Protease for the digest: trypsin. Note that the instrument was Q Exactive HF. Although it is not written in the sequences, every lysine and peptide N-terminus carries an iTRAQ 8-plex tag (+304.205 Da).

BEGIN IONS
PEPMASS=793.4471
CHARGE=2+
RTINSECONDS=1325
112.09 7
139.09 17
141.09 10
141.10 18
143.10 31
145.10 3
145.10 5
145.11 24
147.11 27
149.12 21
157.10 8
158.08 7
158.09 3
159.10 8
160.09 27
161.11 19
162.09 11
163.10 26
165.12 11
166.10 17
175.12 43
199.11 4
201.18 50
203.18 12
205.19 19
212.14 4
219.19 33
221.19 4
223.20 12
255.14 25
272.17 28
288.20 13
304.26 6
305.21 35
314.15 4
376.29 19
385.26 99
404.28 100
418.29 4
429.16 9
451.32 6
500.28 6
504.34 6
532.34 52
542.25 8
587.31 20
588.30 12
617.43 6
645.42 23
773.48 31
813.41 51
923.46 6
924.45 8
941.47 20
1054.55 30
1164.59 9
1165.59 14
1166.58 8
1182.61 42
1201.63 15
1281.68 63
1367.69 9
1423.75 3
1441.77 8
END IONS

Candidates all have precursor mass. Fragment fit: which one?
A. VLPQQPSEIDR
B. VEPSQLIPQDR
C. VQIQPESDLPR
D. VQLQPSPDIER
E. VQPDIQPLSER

Chosen: C (VQIQPESDLPR). Matched b and y ions by option: 3 for A, 3 for B, 14 for C, 9 for D and 5 for E.

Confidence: very high
Fragment assignments:
- b(1), 404.28
- y(3), 385.26
- b(2), 532.34
- y(7), 813.41
- y(1), 175.12
- y(10), 1182.61
- whole tag, 305.21
- b(4), 773.48
- y(9), 1054.55
- y(2), 272.17
- y(2)-NH3, 255.14
- b(3), 645.42
- y(8), 941.47
- y(5), 587.31
- a(1), 376.29
- b(8), 1201.63
- y(10)-NH3, 1165.59
- int PESD, 429.16
- y(10)-H2O, 1164.59
- int PESDL, 542.25
- y(8)-NH3, 924.45
- R-NH3 immonium, 112.09
- a(3), 617.43
- y(8)-H2O, 923.46
- y(4), 500.28
- a(2), 504.34
- y(1)-NH3, 158.09